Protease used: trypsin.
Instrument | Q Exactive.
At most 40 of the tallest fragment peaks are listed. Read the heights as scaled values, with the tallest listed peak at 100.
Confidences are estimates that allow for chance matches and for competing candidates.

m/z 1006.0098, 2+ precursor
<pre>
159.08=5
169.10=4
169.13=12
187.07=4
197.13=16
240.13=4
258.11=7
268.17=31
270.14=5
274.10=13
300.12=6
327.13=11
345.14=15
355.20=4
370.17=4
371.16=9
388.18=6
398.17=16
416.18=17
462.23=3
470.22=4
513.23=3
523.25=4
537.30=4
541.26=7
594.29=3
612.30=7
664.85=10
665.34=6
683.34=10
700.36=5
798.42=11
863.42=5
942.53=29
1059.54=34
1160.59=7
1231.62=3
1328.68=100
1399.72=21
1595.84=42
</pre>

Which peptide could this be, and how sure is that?
SADAAPVAPATPVSSVQSAER
Confidence: 99%

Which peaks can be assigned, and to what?
  1328.68 y13+
  1595.84 y16+
  1059.54 y10+
  268.17 int(APV)
  1399.72 y14+
  416.18 b5+
  197.13 int(PV)
  398.17 b5-H2O+
  345.14 b4+
  274.10 b3+
  169.13 int(PV-CO)
  327.13 b4-H2O+
  798.42 y16++
  683.34 b8+
  664.85 y13++
  612.30 b7+
  258.11 int(ADA)
  1160.59 y11+
  388.18 a5+
  270.14 int(PAT)
  863.42 y8+
  159.08 b2+
  700.36 y14++
  169.10 int(AP)
  537.30 int(PVAPAT)
  187.07 int(AD)
  240.13 int(AAP)
  1231.62 y12+
  462.23 y4+
  513.23 b6+
  594.29 b7-H2O+